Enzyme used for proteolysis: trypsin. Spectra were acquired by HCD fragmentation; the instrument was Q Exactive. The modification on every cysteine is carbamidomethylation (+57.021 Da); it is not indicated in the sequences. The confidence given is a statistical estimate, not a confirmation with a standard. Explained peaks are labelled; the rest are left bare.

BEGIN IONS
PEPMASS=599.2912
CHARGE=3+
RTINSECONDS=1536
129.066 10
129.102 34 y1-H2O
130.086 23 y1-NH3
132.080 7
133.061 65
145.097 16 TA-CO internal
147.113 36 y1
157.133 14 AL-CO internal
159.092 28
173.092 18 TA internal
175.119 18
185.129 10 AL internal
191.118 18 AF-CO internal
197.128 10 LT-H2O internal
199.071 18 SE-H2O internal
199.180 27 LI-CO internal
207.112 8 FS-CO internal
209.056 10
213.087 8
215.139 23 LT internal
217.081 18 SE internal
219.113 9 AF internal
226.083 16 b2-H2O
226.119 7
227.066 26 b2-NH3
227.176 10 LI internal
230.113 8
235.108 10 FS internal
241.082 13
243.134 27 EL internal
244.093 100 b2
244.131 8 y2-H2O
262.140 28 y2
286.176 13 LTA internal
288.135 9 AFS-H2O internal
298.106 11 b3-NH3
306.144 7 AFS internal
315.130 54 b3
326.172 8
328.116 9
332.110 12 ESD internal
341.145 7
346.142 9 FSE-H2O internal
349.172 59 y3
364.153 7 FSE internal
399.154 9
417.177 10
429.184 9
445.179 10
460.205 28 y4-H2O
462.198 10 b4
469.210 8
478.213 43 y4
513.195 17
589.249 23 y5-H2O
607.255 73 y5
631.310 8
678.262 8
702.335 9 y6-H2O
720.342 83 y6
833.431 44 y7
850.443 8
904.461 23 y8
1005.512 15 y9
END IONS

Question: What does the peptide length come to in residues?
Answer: Residues: 16.

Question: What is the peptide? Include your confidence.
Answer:
1) DQAFSELTALIEESDK	99%

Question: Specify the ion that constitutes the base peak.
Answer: That's b2 at m/z 244.093, in other words the first 2 residues (DQ), charge 1+.

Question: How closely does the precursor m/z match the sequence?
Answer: By calculation the m/z is 599.2914, which means an error of -0.3 ppm.

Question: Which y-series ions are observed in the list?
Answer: y1, y2, y3, y4, y5, y6, y7, y8 and y9.